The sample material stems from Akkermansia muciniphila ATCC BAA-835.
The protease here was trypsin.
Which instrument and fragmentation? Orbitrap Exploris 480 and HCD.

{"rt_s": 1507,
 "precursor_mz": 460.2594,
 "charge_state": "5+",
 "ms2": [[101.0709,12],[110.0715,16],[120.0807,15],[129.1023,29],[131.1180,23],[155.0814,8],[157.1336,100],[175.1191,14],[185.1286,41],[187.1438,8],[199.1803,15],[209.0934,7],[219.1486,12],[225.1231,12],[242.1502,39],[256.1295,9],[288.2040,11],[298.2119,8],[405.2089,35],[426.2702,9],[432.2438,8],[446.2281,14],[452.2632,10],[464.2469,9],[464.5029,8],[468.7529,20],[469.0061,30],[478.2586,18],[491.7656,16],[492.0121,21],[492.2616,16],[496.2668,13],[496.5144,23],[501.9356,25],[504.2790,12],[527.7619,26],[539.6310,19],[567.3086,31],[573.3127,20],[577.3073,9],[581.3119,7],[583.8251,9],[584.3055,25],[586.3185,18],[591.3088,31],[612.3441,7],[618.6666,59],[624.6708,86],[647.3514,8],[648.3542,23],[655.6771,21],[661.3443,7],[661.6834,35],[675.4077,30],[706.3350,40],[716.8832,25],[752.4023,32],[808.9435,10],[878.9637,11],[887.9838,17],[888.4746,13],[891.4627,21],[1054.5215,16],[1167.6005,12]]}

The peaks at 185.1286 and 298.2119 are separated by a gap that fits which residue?
The residue matching the gap of 113.0833 is leucine or isoleucine (L/I), residue mass 113.0841.

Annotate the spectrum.
Imm-Q 101.0709 | Imm-H 110.0715 | PG internal 155.0814 | a2 157.1336 | y1 175.1191 | b2 185.1286 | IQ internal 242.1502 | PGT internal 256.1295 | b3 298.2119 | y3 405.2089 | b4 426.2702 | y8++ 446.2281 | y12+++ 478.2586 | y13+++ 501.9356 | y4 504.2790 | y9++ 527.7619 | y14+++ 539.6310 | y15+++ 573.3127 | PGTLAH internal 577.3073 | y10++ 584.3055 | y5 591.3088 | y17+++ 624.6708 | y11++ 648.3542 | y6 706.3350 | y12++ 716.8832 | y13++ 752.4023 | y14++ 808.9435 | y16-H2O++ 878.9637 | y16++ 887.9838 | y8 891.4627 | y9 1054.5215 | y10 1167.6005

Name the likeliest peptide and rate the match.
1. ALIQPGTLAHKLYGKDSVTER (confidence 99%)

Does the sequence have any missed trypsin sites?
2, C-terminal to K11 and K15.